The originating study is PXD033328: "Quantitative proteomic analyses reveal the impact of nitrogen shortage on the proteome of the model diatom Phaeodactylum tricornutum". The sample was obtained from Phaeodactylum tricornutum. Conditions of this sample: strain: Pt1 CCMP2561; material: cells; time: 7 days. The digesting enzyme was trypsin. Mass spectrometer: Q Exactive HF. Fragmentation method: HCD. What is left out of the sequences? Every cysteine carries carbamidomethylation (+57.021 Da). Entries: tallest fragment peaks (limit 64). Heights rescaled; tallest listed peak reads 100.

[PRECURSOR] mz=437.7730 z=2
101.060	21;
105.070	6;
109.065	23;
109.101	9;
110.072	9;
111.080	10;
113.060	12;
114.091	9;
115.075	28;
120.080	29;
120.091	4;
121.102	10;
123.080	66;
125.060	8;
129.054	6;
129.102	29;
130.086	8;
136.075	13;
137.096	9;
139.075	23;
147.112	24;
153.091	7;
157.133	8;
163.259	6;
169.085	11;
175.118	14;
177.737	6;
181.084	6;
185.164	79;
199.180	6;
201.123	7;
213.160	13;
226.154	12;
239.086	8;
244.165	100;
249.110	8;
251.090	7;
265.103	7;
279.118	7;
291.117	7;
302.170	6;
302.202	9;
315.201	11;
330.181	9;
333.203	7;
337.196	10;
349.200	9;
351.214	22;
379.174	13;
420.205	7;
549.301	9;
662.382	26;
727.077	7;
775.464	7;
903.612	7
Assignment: VLISFAPK [very strong, 99%]
Mods: none; Chemical formula: C43H71N9O10; Share of listed intensity explained: 42%; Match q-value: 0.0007; Protein match: Magnesium-protoporphyrin IX methyltransferase C-terminal domain-containing protein (PTTT1_LOCUS48475, A0A8J9X7X2); Residues: 188-195; Organism: Phaeodactylum tricornutum; Precursor neutral mass: 873.531 Da
Peak identities:
147.112: y1
244.165: y2
315.201: y3
549.301: y5
662.382: y6
775.464: y7
213.160: b2
129.102: y1-H2O
130.086: y1-NH3
226.154: y2-H2O
185.164: a2
120.080: Imm-F